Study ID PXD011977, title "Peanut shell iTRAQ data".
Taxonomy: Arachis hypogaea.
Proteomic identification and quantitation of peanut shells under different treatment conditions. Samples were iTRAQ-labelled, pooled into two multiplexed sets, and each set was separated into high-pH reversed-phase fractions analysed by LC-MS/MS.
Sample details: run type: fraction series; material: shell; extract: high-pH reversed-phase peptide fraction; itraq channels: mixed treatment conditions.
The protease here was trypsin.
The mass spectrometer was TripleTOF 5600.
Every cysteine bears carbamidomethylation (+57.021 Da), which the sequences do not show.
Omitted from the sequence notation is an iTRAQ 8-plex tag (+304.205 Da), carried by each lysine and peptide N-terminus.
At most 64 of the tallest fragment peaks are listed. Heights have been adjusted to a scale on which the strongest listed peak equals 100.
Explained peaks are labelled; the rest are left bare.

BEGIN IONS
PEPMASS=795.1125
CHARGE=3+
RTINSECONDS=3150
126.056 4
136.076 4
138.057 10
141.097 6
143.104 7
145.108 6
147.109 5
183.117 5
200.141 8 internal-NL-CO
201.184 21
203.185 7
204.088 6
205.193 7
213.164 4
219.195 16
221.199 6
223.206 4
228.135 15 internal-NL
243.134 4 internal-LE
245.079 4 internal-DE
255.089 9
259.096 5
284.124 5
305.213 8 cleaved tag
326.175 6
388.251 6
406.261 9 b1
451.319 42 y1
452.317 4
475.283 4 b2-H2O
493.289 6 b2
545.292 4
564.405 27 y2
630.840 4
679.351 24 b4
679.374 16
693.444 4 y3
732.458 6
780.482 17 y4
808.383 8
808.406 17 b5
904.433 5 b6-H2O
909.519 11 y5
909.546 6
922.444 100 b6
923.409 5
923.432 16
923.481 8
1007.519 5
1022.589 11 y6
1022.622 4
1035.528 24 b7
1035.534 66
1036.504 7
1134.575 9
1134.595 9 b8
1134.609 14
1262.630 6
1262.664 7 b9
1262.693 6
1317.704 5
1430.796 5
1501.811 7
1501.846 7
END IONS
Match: TSADENLVQVLESEIK
Probability: 99%
Precursor mass error: +2.2 ppm
Intensity explained: 49%
Bond coverage: 14 of 15